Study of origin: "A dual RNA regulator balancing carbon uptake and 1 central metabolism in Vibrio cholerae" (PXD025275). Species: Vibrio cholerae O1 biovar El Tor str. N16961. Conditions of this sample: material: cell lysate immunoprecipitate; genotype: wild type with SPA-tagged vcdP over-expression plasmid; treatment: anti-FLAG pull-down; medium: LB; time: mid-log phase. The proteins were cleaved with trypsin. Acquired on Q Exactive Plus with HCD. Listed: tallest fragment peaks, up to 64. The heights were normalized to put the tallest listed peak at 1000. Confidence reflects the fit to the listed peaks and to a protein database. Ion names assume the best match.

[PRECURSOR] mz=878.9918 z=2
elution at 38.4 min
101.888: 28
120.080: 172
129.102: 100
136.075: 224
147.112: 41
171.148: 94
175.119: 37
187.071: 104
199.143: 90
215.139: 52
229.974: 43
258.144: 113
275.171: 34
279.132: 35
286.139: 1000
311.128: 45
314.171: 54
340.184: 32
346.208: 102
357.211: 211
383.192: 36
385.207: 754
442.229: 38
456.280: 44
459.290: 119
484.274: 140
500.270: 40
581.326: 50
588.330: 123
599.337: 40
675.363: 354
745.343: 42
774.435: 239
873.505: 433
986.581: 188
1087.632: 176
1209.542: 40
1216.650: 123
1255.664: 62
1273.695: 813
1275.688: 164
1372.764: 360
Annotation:
| m/z | ion |
|---|---|
| 147.112 | y1 +K |
| 275.171 | y2 +Q |
| 346.208 | y3 +A |
| 459.290 | y4 +L |
| 588.330 | y5 +E |
| 675.363 | y6 +S |
| 774.435 | y7 +V |
| 873.505 | y8 +V |
| 986.581 | y9 +I |
| 1087.632 | y10 +T |
| 1273.695 | y12 +GE |
| 1372.764 | y13 +V |
| 187.071 | b2 +AD |
| 286.139 | b3 +V |
| 385.207 | b4 +V |
| 484.274 | b5 +V |
| 129.102 | y1-H2O |
| 258.144 | a3 |
| 357.211 | a4 |
| 456.280 | a5 |
| 171.148 | int VV-CO |
| 199.143 | int VV |
| 215.139 | int TI |
| 314.171 | int DVV |
| 442.229 | int ELAQ |
Proposed sequence: ADVVVGETIVVSELAQK
Conf.: 0.99
Modifications: none
Formula: C77H133N19O27
Precursor error: +4.1 ppm
Bonds covered: 14 of 16
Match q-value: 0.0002
Protein: Translation initiation factor IF-2 (infB, Q9KU80)
Location: 316-332
Measured neutral mass: 1755.969 Da